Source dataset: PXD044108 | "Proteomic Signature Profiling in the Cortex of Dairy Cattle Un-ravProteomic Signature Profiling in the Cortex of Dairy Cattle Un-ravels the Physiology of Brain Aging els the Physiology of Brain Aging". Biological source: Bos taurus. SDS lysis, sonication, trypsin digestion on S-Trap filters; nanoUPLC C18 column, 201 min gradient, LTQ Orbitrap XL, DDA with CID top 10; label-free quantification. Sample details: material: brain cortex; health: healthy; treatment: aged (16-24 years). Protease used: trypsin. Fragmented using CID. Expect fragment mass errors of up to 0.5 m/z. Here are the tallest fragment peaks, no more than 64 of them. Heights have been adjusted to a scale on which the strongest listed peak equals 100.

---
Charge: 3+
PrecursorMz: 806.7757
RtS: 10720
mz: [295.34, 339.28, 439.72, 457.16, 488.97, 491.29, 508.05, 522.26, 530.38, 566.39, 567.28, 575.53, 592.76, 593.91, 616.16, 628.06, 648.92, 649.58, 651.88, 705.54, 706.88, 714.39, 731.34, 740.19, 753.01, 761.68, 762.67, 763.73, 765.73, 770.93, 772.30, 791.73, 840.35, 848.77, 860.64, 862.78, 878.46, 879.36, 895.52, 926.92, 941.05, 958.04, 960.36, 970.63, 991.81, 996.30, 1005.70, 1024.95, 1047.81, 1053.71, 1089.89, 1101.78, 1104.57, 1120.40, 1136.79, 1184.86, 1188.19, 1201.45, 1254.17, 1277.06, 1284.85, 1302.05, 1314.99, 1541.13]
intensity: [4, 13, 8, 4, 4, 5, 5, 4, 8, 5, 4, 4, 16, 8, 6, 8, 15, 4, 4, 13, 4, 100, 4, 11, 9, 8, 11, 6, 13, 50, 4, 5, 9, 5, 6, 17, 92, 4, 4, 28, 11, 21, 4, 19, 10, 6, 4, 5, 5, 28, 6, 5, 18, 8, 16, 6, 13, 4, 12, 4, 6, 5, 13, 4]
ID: IQGSGILQVFASLLIPQSSC(cam)TAK
How sure: probable, 90%
Runners-up: -
Modified residues: carbamidomethylation on C20; Monoisotopic mass: 2417.2988 Da; Precursor error: +2.7 ppm; Intensity explained: 55%; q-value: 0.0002; Protein: Rap1 GTPase-GDP dissociation stimulator 1 (RAP1GDS1, Q04173); Taxon: Bos taurus; Measured neutral mass: 2417.305 Da; Order not shown by the fragments: I1-L13, P16-S18, C20-A22
Peaks accounted for: 566.39 -> y5; 878.46 -> y8; 991.81 -> y9; 1104.57 -> y10; 1314.99 -> b13; 714.39 -> b14²⁺; 1541.13 -> b15; 770.93 -> b15²⁺; 926.92 -> b18²⁺; 970.63 -> b19²⁺; 1136.79 -> b22²⁺; 860.64 -> y8-H2O; 753.01 -> y14-H2O²⁺; 592.76 -> b12-H2O²⁺; 648.92 -> b13-H2O²⁺; 705.54 -> b14-H2O²⁺; 879.36 -> y8 isotope